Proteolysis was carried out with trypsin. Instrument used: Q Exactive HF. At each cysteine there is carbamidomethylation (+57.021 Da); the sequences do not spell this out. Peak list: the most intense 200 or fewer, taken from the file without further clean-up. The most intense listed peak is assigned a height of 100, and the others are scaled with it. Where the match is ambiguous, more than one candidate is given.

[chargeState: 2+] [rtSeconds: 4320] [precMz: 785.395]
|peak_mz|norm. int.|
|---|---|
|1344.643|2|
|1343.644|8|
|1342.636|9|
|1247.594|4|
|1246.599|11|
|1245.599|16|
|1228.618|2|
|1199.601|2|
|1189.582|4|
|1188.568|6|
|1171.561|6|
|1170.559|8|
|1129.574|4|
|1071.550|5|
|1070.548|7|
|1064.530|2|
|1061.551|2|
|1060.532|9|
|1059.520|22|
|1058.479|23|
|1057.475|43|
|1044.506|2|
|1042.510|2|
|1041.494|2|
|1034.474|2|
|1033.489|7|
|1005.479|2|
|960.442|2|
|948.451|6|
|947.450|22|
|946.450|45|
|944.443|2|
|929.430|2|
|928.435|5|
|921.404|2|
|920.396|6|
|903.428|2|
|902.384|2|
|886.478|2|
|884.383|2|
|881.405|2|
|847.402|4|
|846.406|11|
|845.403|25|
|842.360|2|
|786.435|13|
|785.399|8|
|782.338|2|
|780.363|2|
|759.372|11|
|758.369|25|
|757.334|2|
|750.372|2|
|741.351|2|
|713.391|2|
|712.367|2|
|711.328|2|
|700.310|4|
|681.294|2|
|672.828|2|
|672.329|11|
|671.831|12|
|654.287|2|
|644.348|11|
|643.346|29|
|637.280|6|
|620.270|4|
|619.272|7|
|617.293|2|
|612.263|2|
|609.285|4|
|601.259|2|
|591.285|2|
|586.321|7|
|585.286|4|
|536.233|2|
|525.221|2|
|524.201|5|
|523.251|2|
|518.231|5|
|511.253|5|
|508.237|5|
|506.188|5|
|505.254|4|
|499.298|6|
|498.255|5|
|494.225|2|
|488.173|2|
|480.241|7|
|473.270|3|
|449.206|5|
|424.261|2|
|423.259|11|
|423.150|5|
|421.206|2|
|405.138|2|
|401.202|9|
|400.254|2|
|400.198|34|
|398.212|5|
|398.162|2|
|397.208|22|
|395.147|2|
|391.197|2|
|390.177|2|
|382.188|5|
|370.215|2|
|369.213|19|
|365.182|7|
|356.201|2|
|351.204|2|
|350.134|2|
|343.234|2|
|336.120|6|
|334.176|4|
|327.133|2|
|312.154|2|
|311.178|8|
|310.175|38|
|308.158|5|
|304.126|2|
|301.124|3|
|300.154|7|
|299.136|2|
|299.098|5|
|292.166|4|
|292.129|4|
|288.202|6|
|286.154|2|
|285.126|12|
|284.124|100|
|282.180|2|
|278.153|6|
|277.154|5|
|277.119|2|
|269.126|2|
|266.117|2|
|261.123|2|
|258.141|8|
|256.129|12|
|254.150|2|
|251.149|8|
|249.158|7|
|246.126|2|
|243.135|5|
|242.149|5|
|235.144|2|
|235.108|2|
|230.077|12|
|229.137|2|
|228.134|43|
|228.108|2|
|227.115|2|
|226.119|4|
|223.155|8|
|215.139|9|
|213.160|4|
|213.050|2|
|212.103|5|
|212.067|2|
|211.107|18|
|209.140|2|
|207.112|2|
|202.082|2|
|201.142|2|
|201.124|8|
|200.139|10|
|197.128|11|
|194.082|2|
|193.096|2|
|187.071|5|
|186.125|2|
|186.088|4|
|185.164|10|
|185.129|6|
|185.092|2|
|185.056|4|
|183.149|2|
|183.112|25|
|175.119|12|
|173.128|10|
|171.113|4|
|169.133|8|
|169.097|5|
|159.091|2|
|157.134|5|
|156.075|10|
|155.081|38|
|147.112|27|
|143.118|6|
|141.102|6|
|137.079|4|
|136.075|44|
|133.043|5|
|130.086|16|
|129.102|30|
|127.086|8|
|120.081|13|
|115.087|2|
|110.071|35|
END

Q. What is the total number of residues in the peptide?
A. It has 14 residues.

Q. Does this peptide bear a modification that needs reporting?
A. Yes. What should be reported: deamidation on N9.

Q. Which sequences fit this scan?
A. LNPGEITSN[+0.9840]GYIYK
Conf.: 99%

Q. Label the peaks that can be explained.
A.
y1: 147.11
y2: 310.18
y3: 423.26
y4: 586.32
y5: 643.35
y6: 758.37
y7: 845.40
y8: 946.45
y10: 1188.57
y11: 1245.60
y12: 1342.64
y12(2+): 671.83
b2: 228.13
b5: 511.25
y1-H2O: 129.10
y1-NH3: 130.09
y2-H2O: 292.17
y6-NH3: 741.35
y8-H2O: 928.44
y9-NH3: 1042.51
y10-H2O: 1170.56
b2-NH3: 211.11
b3-NH3: 308.16
b4-NH3: 365.18
b5-NH3: 494.23
a2: 200.14
int NPG: 269.13
int PGE: 284.12
int GEI: 300.15
int GYI: 334.18
int N[+0.9840]GY: 336.12
int PGEI: 397.21
int GEIT: 401.20
int SN[+0.9840]GY: 423.15
int N[+0.9840]GYI: 449.21
int PGEIT: 498.26
int PGEITS: 585.29
Y immonium: 136.08
Y immonium M+1: 137.08
a2 M+1: 201.14
b2 M+1: 229.14
int PGE M+1: 285.13
y2 M+1: 311.18
int PGEI M+1: 398.21
y3 M+1: 424.26
y5 M+1: 644.35
y12(2+) M+1: 672.33
y12(2+) M+2: 672.83
y6 M+1: 759.37
y7 M+1: 846.41
y7 M+2: 847.40
y8 M+1: 947.45
y8 M+2: 948.45
y10-H2O M+1: 1171.56
y11 M+1: 1246.60
y11 M+2: 1247.59
y12 M+1: 1343.64
y12 M+2: 1344.64

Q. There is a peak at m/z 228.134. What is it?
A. For m/z 228.134, the assignment is b2: the first 2 residues (LN), charge 1+.

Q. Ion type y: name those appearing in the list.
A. y1, y2, y3, y4, y5, y6, y7, y8, y10, y11 and y12.

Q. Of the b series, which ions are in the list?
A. b2 and b5.